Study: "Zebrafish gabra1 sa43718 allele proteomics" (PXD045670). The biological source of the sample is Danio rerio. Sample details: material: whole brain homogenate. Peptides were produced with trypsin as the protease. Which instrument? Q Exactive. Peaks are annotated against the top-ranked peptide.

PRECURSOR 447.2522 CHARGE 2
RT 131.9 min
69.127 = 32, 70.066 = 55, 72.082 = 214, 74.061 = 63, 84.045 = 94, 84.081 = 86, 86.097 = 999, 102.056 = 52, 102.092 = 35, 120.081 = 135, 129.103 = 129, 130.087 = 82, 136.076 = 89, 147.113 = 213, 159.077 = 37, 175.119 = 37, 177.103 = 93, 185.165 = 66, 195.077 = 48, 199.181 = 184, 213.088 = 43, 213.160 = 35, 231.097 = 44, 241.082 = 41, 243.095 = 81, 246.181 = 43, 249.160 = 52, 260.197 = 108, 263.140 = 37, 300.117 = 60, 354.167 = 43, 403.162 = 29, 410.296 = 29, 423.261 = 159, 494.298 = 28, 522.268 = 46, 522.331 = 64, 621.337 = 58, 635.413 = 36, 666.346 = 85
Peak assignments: y1 +K (147.113), y2 +L (260.197), y3 +Y (423.261), y4 +V (522.331), y5 +L (635.413), y1-H2O (129.103), y1-NH3 (130.087), b2-H2O (241.082), b3-H2O (354.167), a1 (102.056), a2 (231.097), LV-CO internal (185.165), LV internal (213.160), VY internal (263.140), imm(V) (72.082), imm(E-H2O) (84.045), imm(K-NH3) (84.081), imm(L/I) (86.097), imm(Y) (136.076)
Best hit: EELVYLK (firm, 99%)
Formula: C42H68N8O13; Error: -0.8 ppm; Share of listed intensity explained: 67%; Bonds covered: 5 of 6; Measured neutral mass: 892.490 Da